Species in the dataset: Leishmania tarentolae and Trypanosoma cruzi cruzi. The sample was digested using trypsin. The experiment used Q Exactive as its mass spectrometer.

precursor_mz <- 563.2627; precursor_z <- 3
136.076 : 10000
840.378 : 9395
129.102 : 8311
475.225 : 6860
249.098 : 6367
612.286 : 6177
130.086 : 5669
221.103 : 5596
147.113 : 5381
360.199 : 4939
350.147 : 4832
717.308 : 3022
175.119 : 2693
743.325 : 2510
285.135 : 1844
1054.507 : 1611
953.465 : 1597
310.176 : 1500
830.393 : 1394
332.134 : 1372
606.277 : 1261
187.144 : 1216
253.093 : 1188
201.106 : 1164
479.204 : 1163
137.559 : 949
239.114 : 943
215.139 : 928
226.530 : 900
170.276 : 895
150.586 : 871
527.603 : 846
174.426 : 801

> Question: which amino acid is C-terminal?
Residue: arginine (R).

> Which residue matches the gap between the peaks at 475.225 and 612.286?
gap=137.061; residue=histidine (H); residue mass=137.059

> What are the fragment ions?
y1+ +R at 175.119 | y3+ +AN at 360.199 | y4+ +D at 475.225 | y5+ +H at 612.286 | y6+ +M at 743.325 | y7+ +P at 840.378 | y8+ +L at 953.465 | y9+ +T at 1054.507 | b2+ +[-17.0265]-QH at 249.098 | b3+ +T at 350.147 | b3-H2O+ at 332.134 | b4-H2O+ at 479.204 | b6-H2O+ at 717.308 | b7-H2O+ at 830.393 | a2+ at 221.103 | TL-CO internal at 187.144 | TL internal at 215.139 | HT internal at 239.114 | HD internal at 253.093 | FH internal at 285.135

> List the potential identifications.
[-17.0265]-QHTFHTLPMHDANR, very strong